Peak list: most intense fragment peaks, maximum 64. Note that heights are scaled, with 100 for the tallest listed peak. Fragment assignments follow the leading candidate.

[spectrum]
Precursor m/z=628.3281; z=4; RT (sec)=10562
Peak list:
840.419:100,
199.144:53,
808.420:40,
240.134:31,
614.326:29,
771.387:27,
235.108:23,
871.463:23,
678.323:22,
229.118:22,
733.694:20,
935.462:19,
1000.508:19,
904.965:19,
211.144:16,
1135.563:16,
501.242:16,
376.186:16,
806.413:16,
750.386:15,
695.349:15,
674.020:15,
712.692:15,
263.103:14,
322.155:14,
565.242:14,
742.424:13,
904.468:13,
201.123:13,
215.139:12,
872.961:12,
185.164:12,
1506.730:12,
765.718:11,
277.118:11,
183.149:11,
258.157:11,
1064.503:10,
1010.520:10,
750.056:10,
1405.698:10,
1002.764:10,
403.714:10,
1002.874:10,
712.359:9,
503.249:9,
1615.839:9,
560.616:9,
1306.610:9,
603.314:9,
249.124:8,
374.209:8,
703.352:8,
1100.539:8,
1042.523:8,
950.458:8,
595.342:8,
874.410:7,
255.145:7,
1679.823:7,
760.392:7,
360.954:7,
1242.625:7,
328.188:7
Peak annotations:
322.155 → y2 +M[Oxidation]R
565.242 → y4 +NE
678.323 → y5 +L
806.413 → y6 +K
403.714 → y6++
935.462 → y7 +E
1064.503 → y8 +E
1679.823 → y13
840.419 → y13++
560.616 → y13+++
904.468 → y14++ +K
603.314 → y14+++
1042.523 → y16++ +FE
695.349 → y16+++
733.694 → y17+++ +D
771.387 → y18+++ +L
199.144 → b2 +VV
258.157 → y2-CH4SO
501.242 → y4-CH4SO
614.326 → y5-CH4SO
742.424 → y6-CH4SO
871.463 → y7-CH4SO
1000.508 → y8-CH4SO
1242.625 → y10-CH4SO
1405.698 → y11-CH4SO
1615.839 → y13-CH4SO
808.420 → y13-CH4SO++
1010.520 → y16-CH4SO++
328.188 → int(VLD)
374.209 → int(PLY)
376.186 → int(LDF)
503.249 → int(PLYE)
904.965 → y14++ iso1
Putative peptide: VVLDFEKPLYELEEKLNEM[Oxidation]R
Reliability: 0.99
Alternatives: n/a
Calculated mass: 2509.2774 Da; Matched intensity: 62%; Bonds covered: 11 of 19; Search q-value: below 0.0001; Protein: Acetyl-coenzyme A carboxylase carboxyl transferase subunit alpha (accA, Q8KG09); Location: 5-24; Organism: Chlorobaculum tepidum; Measured neutral mass: 2509.283 Da; Residues whose order the peaks leave open: F5-E6, P8-L12, N17-E18, M19-R20

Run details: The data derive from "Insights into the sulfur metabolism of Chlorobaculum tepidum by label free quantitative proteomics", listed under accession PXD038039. The sample derives from Chlorobaculum tepidum TLS. Conditions of this sample: material: whole cell lysate; time: 40 hours post incubation. Cleavage enzyme: trypsin. Fragmentation = HCD.